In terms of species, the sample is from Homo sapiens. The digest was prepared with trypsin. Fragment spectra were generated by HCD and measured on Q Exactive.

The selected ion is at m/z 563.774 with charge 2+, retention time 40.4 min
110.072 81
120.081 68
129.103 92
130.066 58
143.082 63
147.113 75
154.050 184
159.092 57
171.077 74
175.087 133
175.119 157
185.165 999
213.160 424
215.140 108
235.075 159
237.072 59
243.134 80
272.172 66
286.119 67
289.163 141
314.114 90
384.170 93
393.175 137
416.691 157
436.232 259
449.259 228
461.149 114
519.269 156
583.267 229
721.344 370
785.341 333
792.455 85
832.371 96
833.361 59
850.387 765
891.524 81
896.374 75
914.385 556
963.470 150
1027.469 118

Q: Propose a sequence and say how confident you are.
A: VLEW(+15.99)M(+15.99)FNR, probability 0.90

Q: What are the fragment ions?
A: 120.08 = imm(F), 159.09 = imm(W), 175.12 = y1, 185.17 = a2, 213.16 = b2, 215.14 = internal-LE-CO, 243.13 = internal-LE, 289.16 = y2, 393.18 = y5^2+, 436.23 = y3, 519.27 = y4-CH4SO, 583.27 = y4, 721.34 = y5-CH4SO, 785.34 = y5, 850.39 = y6-CH4SO, 896.37 = y6-H2O, 914.39 = y6, 963.47 = y7-CH4SO, 1027.47 = y7

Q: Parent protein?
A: Phosphoenolpyruvate carboxykinase, cytosolic [GTP] (PCK1, P35558), residues 536 to 543.

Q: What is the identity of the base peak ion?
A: m/z 185.165 is a2: the first 2 residues (VL), charge 1+, minus CO.

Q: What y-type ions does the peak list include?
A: y1, y2, y3, y4, y5, y6 and y7.

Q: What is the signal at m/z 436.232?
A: m/z 436.232 is y3: the last 3 residues (FNR), charge 1+.